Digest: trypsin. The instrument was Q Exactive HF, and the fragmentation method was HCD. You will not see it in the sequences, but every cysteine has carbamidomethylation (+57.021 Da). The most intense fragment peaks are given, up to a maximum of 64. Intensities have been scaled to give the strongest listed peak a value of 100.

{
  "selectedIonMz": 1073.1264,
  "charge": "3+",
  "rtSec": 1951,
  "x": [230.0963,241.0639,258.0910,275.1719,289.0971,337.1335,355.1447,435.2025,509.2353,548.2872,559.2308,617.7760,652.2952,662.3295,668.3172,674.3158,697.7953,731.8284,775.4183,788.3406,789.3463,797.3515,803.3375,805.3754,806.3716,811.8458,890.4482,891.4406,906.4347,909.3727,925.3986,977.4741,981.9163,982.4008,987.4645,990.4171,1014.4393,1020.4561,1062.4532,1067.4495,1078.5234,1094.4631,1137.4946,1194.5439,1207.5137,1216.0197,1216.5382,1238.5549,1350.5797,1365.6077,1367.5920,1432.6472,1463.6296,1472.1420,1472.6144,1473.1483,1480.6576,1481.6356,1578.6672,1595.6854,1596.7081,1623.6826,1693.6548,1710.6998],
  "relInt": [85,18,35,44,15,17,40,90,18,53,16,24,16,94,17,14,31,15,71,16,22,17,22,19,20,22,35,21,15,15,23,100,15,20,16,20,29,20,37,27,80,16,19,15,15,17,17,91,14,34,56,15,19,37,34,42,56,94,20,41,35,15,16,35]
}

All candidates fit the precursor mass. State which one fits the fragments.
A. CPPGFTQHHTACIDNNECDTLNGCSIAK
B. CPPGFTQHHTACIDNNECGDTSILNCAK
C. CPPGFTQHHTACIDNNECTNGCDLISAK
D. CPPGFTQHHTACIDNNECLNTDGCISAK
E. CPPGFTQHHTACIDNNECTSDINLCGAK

Best fit: E

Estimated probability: 99%
Labelled peaks: y9 at 977.47 | y13 at 1481.64 | y6 at 662.33 | y11 at 1238.55 | y4 at 435.20 | a2 at 230.10 | y10 at 1078.52 | y7 at 775.42 | y26^2 at 1480.66 | y12 at 1367.59 | y5 at 548.29 | y3 at 275.17 | y14 at 1595.69 | b3 at 355.14 | b9 at 1062.45 | y26-NH3^2 at 1472.14 | y15 at 1710.70 | b2 at 258.09 | y8 at 890.45 | b12^2 at 697.80 | p-NH3^3 at 1067.45 | b11^2 at 617.78 | b8 at 925.40 | b14^2 at 811.85 | b14-NH3^2 at 803.34 | y14-H2O^2 at 789.35 | b17^2 at 990.42 | y14-NH3 at 1578.67 | y13-H2O at 1463.63 | PGFTQH internal at 668.32 | b3-H2O at 337.13 | b11-H2O at 1216.54 | b5 at 559.23 | b7 at 788.34 | CGA internal at 289.10 | y12-NH3 at 1350.58